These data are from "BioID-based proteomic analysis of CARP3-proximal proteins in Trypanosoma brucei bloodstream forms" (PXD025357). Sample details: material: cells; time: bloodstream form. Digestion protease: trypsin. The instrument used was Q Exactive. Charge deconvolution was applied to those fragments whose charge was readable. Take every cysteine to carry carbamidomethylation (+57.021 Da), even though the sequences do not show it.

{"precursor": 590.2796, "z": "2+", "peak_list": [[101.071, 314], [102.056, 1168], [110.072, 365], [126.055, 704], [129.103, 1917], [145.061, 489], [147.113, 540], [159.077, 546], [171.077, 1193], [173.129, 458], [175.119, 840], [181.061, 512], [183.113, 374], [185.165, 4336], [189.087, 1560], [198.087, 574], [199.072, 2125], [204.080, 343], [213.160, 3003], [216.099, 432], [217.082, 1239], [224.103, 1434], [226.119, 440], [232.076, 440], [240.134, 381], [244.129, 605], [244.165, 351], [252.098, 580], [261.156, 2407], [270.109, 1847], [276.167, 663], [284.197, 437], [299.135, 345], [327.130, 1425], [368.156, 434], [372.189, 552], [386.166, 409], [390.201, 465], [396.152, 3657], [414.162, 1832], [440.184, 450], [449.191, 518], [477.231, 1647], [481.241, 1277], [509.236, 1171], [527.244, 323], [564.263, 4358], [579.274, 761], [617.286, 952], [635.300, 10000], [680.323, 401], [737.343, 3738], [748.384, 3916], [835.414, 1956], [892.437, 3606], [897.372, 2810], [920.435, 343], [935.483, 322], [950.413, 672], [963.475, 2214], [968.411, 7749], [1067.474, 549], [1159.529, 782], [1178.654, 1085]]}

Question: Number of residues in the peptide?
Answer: The peptide is 12 residues long.

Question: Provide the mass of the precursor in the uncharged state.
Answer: The m/z less the proton mass (1.00728), all multiplied by 2, is 1178.545 Da.

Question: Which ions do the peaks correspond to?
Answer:
y1	147.113
y2	261.156
y3	390.201
y4	477.231
y5	564.263
y6	635.300
y7	748.384
y8	835.414
y9	892.437
y10	963.475
b2	217.082
y1-H2O	129.103
y2-NH3	244.129
y3-H2O	372.189
y6-H2O	617.286
b2-H2O	199.072
b3-H2O	270.109
b4-H2O	327.130
b5-H2O	414.162
b6-H2O	527.244
a1	102.056
a2	189.087
int. GS	145.061
int. SA	159.077
int. SAG-H2O	198.087
int. SAG	216.099

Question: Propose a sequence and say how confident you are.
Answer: ESAGSIASSENK, confident

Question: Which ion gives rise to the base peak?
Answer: m/z 635.300 is assigned as y6, that is, the last 6 residues (ASSENK), charge 1+.